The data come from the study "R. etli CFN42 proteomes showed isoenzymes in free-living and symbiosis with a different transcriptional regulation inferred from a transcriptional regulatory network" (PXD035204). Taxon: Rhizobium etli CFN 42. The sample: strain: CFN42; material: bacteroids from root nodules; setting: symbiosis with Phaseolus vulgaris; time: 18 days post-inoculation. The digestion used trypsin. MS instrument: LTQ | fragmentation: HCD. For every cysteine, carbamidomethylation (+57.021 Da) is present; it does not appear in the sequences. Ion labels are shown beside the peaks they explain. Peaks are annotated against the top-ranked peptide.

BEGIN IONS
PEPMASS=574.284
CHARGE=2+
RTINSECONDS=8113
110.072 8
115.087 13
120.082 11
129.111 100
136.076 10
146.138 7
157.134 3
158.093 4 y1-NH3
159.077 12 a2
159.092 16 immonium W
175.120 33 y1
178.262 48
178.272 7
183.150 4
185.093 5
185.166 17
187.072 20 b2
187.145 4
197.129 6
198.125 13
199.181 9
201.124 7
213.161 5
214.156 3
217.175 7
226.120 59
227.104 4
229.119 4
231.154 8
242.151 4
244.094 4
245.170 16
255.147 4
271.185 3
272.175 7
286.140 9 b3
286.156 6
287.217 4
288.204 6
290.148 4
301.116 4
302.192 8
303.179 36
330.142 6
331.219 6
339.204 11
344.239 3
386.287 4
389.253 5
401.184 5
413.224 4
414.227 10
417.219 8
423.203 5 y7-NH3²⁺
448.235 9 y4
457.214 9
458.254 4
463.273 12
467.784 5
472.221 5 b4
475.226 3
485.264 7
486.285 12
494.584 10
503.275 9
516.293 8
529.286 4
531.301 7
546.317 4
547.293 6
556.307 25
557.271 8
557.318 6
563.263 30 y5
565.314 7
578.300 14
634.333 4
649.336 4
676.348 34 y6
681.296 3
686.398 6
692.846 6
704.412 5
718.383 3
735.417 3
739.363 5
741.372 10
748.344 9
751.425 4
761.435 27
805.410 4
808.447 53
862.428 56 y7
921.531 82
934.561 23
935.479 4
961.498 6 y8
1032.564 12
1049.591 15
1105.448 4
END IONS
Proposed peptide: DAVWIDAAMR, probability 0.99
Elemental formula: C50H78N14O15S | Share of listed intensity explained: 20% | Backbone bonds with an ion: 6 of 9 | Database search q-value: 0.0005